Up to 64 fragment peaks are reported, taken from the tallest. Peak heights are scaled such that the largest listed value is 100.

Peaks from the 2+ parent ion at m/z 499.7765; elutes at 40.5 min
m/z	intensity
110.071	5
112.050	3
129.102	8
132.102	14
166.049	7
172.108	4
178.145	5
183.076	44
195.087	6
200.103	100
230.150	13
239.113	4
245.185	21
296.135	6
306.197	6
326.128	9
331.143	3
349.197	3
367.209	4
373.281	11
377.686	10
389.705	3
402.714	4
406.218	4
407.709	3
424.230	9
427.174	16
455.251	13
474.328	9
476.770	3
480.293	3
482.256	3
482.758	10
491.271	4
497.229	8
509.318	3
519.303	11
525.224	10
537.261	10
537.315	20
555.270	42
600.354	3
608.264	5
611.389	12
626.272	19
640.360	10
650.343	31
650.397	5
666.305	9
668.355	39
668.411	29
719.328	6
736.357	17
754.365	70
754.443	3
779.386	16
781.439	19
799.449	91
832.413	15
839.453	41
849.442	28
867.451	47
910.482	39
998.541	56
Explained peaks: 132.102 (y1 +L), 245.185 (y2 +I), 373.281 (y3 +K), 474.328 (y4 +T), 611.389 (y5 +H), 306.197 (y5^2), 668.411 (y6 +G), 799.449 (y7 +M), 200.103 (b2 +AQ), 331.143 (b3 +M), 525.224 (b5 +GH), 626.272 (b6 +T), 754.365 (b7 +K), 377.686 (b7^2), 867.451 (b8 +I), 650.397 (y6-18), 781.439 (y7-18), 910.482 (y8-17), 455.251 (y8-18^2), 183.076 (b2-17), 608.264 (b6-18), 736.357 (b7-18), 849.442 (b8-18), 172.108 (a2), 497.229 (a5), 839.453 (a8), 998.541 (prec), 195.087 (int(GH)), 230.150 (int(TK)), 239.113 (int(HT)), 296.135 (int(GHT)), 326.128 (int(MGH)), 349.197 (int(HTK-18)), 367.209 (int(HTK)), 424.230 (int(GHTK)), 427.174 (int(MGHT)), 480.293 (int(HTKI)), 110.071 (Imm-H)
Shortlist: {"AQMGHTKIL": 0.99}
PTMs: none
Chemical formula: C43H75N13O12S
Matched intensity: 75%
Bonds covered: 7 of 8
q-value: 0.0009
Source protein: Ankyrin repeat and SOCS box protein 3 (ASB3, Q9Y575)

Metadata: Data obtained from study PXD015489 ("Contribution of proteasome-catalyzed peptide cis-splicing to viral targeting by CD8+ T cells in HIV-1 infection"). Sample origin: Homo sapiens. Recorded for this sample: strain: CD4.221 HLA-C*03:03 transfectant; material: B cell line cells; treatment: HIV-1 NL4-3 infection; extract: HLA class I-bound peptides (W6/32 immunoprecipitation). The peptides went into the measurement without being digested by a protease. Mass spectrometer: Orbitrap Fusion Lumos.